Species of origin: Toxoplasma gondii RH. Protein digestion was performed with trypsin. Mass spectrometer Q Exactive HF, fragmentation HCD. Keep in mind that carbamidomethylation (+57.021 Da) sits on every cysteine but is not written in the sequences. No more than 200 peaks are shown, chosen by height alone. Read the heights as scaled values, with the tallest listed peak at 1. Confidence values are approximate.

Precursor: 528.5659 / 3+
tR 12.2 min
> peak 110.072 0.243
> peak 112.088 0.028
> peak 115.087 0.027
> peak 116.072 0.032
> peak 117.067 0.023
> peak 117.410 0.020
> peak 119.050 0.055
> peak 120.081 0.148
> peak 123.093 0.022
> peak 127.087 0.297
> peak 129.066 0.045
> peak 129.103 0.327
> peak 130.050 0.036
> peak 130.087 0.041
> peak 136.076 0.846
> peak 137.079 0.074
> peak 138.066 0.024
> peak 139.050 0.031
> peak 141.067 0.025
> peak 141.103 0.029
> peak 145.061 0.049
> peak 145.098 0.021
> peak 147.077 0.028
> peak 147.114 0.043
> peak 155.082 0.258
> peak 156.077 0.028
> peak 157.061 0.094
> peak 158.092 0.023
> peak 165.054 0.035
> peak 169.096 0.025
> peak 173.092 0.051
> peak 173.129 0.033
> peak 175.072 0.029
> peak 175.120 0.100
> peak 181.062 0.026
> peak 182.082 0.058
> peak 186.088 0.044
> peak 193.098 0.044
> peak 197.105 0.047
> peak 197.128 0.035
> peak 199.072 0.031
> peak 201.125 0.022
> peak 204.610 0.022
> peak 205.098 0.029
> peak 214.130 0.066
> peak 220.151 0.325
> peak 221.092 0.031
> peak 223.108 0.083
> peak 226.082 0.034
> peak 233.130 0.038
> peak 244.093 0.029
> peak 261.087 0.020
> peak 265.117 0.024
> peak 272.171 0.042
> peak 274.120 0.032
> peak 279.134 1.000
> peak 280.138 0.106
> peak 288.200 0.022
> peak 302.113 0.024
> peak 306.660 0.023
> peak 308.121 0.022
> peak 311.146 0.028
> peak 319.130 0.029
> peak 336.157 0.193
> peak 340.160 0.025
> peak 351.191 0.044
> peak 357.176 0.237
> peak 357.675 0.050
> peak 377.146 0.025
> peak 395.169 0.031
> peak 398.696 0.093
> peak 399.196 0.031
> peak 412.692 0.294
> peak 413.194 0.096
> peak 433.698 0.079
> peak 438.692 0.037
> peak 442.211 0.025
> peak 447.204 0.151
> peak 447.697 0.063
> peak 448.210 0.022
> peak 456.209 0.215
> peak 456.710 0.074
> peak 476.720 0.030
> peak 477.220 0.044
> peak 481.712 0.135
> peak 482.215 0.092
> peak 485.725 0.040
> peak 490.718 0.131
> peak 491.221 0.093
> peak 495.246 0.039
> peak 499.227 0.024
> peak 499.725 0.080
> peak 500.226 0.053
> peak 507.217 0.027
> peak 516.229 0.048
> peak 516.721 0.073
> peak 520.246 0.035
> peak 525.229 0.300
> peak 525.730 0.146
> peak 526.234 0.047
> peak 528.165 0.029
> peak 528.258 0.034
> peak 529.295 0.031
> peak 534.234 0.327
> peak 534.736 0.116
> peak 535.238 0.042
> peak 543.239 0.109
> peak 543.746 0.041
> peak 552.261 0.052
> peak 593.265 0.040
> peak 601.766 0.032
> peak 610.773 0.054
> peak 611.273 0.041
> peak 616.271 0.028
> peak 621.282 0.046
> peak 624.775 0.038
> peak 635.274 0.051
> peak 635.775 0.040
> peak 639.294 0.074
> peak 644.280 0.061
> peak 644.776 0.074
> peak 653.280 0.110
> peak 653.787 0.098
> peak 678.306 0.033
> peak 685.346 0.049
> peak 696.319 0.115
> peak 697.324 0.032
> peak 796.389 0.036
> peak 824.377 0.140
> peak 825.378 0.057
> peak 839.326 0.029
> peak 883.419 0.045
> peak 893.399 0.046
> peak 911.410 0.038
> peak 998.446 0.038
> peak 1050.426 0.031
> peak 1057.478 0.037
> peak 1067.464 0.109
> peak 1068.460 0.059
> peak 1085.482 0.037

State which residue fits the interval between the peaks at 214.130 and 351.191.
The gap is 137.061, which matches histidine (H), residue mass 137.059.

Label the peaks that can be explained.
182.082	y(1) +Y
279.134	y(2) +P
336.157	y(3) +G
499.227	y(4) +Y
214.130	b(2) +GR
351.191	b(3) +H
204.610	b(4)^2+ +G
495.246	b(5) +S
552.261	b(6) +G
639.294	b(7) +S
696.319	b(8) +G
824.377	b(9) +Q
412.692	b(9)^2+
911.410	b(10) +S
456.209	b(10)^2+
998.446	b(11) +S
499.725	b(11)^2+
1085.482	b(12) +S
543.239	b(12)^2+
624.775	b(13)^2+ +Y
653.280	b(14)^2+ +G
197.105	b(2)-NH3
621.282	b(7)-H2O
311.146	b(7)-H2O^2+
678.306	b(8)-H2O
893.399	b(10)-H2O
447.204	b(10)-H2O^2+
447.697	b(10)-NH3^2+
490.718	b(11)-H2O^2+
1067.464	b(12)-H2O
534.234	b(12)-H2O^2+
616.271	b(13)-NH3^2+
644.280	b(14)-H2O^2+
644.776	b(14)-NH3^2+
883.419	a(10)
1057.478	a(12)
117.067	internal GS-CO
127.087	internal GP-CO
145.061	internal GS
147.077	internal SS-CO
155.082	internal GP
157.061	internal SS-H2O
158.092	internal GQ-CO
175.072	internal SS
186.088	internal GQ
193.098	internal YG-CO
221.092	internal YG
110.072	immonium H
112.088	immonium R-NH3
136.076	immonium Y
137.079	immonium Y 13C
280.138	y(2) 13C
413.194	b(9)^2+ 13C
456.710	b(10)^2+ 13C
491.221	b(11)-H2O^2+ 13C
500.226	b(11)^2+ 13C
534.736	b(12)-H2O^2+ 13C
535.238	b(12)-H2O^2+ 13C2
543.746	b(12)^2+ 13C
653.787	b(14)^2+ 13C
697.324	b(8) 13C
825.378	b(9) 13C
1068.460	b(12)-H2O 13C

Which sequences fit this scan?
GRHGSGSGQSSSYGPY (firm, 99%)

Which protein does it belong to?
Hornerin (HRNR, Q86YZ3, Homo sapiens), residues 1012 to 1027.